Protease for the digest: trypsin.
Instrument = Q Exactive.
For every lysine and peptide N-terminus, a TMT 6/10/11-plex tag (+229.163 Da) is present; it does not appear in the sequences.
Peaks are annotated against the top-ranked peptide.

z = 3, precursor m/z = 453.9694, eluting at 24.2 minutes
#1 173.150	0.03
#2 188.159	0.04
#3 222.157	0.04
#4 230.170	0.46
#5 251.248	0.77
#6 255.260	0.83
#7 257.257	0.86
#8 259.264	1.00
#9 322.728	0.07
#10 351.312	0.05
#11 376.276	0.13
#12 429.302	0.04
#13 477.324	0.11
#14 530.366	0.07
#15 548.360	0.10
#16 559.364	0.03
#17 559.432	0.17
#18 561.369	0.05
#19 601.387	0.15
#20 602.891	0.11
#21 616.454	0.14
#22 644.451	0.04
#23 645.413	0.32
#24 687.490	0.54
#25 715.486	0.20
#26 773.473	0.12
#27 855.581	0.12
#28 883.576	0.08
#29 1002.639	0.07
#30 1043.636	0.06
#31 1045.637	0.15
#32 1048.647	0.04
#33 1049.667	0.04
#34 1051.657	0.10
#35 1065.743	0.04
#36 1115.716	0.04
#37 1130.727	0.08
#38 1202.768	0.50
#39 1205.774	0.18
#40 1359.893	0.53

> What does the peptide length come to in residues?
Number of residues: 7.

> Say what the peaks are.
  376.28 y1
  477.32 y2
  548.36 y3
  645.41 y4
  773.47 y6
  644.45 b2
  322.73 b2^2+
  715.49 b3
  883.58 b5
  559.43 a1
  616.45 a2
  687.49 a3
  855.58 a5
  1359.89 precursor
  230.17 tag ion

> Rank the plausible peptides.
KGAPATK - very strong, 99%

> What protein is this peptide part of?
HMG1/2-like protein (KIW84_050301, A0A9D4WJJ4, Pisum sativum), residues 22 to 28; number of other genes with the same peptide: 1.